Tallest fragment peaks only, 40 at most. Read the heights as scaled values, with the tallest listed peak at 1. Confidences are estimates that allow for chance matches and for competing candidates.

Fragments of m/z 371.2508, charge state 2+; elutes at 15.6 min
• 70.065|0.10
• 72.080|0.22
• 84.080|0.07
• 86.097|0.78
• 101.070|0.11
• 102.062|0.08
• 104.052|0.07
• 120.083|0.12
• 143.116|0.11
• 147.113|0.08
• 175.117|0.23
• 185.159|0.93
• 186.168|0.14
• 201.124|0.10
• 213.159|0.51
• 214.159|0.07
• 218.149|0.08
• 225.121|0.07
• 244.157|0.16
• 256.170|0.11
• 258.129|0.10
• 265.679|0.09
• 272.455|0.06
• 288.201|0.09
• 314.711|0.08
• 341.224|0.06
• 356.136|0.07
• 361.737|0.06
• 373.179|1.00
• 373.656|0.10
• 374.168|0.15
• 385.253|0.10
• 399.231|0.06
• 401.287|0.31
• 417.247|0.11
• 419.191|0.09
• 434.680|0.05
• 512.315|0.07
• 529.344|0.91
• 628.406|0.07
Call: LVGALLR
Confidence in the match: 98%
Calculated mass: 740.4909 Da; Intensity explained: 43%; Cleavages seen: 5 of 6; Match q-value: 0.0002; From protein: Sulfur carrier protein FdhD (fdsC, G4SVZ5); Residues: 200-206; Observed mass: 740.487 Da; Order taken from the database: G3-A4
Matched peaks:
imm V 72.08
imm L/I 86.10
y_1 175.12
b_2 213.16
y_2 288.20
y_6++ 314.71
b_4 341.22
y_3 401.29
y_5-NH3 512.32
y_5 529.34
y_6 628.41

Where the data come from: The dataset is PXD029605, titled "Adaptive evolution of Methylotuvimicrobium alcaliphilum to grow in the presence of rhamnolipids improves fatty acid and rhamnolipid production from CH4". Sample from Methylotuvimicrobium alcaliphilum 20Z. Batch cultures in 10 ml Pi medium (3% NaCl) under methane:air at 30°C; cells harvested at 24 and 48 h, stored at −80°C; whole-proteome digestion and LC-MS/MS per published protocol; label-free NSAF quantification. The sample: material: cells; medium: Pi medium with methane. The sample was digested using trypsin. Mass spectrometer used: 6550 iFunnel Q-TOF LC/MS.